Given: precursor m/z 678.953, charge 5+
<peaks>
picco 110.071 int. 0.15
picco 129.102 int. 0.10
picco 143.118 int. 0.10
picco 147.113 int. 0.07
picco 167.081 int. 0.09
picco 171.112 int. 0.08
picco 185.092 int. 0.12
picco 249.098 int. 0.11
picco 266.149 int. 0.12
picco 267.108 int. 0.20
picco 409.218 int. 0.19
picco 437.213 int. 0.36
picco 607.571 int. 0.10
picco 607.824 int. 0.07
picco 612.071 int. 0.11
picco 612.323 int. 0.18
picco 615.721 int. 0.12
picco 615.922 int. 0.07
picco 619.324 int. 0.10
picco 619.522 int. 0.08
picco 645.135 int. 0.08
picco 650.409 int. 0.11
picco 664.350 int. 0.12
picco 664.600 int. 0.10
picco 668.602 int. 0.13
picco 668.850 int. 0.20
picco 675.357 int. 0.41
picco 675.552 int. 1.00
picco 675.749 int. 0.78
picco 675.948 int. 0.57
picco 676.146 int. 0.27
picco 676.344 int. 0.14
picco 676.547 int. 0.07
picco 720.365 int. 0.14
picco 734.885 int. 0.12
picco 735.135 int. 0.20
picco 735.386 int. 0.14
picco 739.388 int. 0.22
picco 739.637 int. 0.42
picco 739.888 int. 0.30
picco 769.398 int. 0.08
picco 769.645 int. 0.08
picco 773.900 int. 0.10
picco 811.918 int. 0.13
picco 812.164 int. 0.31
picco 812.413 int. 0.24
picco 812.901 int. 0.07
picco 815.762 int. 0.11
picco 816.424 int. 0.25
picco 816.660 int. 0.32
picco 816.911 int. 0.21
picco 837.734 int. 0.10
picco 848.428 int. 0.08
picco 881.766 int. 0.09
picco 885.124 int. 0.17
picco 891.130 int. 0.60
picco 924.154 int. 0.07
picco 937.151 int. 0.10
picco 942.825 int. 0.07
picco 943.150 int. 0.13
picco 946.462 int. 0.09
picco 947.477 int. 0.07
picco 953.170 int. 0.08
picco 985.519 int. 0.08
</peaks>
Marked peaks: 110.071: immonium H, 129.102: y1-H2O+, 143.118: a2+, 147.113: y1+, 171.112: b2+, 409.218: b8++, 437.213: b4+, 650.409: y5+, 675.357: prec-H2O^5, 675.552: prec-NH3^5, 675.749: prec-NH3^5 M+1, 675.948: prec-NH3^5 M+2, 676.146: prec-NH3^5 M+3, 720.365: b7+, 815.762: y20+++, 891.130: y22+++, 924.154: y23+++, 946.462: b9+, 953.170: y24+++, 985.519: y25+++
Suggested sequence: AVEHPSVPESPEFVRVRSYESQMVIRPHK (probable, 90%)
Monoisotopic mass: 3389.7303 Da | Share of listed intensity explained: 46% | Backbone bonds with an ion: 9 of 28 | Protein: StAR-related lipid transfer protein 7, mitochondrial (STARD7, Q9NQZ5) | Location: 249-277 | Order not shown by the fragments: A1-V2, E3-H4, S10-V24, I25-H28

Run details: The analysed material came from Homo sapiens. Cleavage enzyme: trypsin. The fragmentation method was HCD.